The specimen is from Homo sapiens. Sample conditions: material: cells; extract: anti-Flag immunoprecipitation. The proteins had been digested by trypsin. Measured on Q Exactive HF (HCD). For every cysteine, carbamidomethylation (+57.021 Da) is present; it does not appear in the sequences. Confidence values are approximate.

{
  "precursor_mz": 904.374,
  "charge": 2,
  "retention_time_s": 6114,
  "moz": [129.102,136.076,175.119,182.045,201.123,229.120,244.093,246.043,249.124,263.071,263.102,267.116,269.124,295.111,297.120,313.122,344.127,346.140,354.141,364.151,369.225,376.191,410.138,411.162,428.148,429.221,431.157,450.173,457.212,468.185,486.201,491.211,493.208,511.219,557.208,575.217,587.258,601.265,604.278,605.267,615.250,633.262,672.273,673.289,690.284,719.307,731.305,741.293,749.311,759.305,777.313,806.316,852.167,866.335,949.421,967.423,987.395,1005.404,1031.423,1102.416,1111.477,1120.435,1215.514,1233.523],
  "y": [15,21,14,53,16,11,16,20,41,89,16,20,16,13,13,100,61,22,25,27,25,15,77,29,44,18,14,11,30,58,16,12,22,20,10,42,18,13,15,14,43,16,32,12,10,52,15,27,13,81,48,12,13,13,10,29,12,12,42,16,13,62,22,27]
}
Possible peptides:
1. EGGAGGGFGSPMDIFDM[Oxidation]F (99%)
PTMs: oxidation on M17 | Elemental formula: C79H110N18O27S2 | Calculated monoisotopic mass: 1806.7229 Da | Intensity explained: 75% | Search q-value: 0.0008 | Species: Homo sapiens | Neutral mass: 1806.733 Da | Cleavage: one end was not made by the enzyme
Peak identities:
ion	m/z
internal DI-CO	201.12
internal DI	229.12
b(3)+	244.09
y(2)-CH4SO+	249.12
internal DM[Oxidation]	263.07
internal FD	263.10
y(2)-H2O+	295.11
b(4)-H2O+	297.12
y(2)+	313.12
internal PMD	344.13
b(5)-H2O+	354.14
y(3)-CH4SO+	364.15
y(3)-H2O+	410.14
b(6)-H2O+	411.16
y(3)+	428.15
internal SPMD	431.16
internal PMDI	457.21
b(7)-H2O+	468.19
internal DIFD	491.21
y(4)-CH4SO+	511.22
y(4)-H2O+	557.21
y(4)+	575.22
internal PMDIF	604.28
a(8)+	605.27
b(8)-H2O+	615.25
b(8)+	633.26
b(9)-H2O+	672.27
b(9)+	690.28
internal PMDIFD	719.31
b(10)-H2O+	759.31
b(10)+	777.31
y(8)-CH4SO+	967.42
b(12)-H2O+	987.40
b(12)+	1005.40
y(8)+	1031.42
b(13)-H2O+	1102.42
y(10)-CH4SO+	1111.48
b(13)+	1120.44
b(14)-H2O+	1215.51
b(14)+	1233.52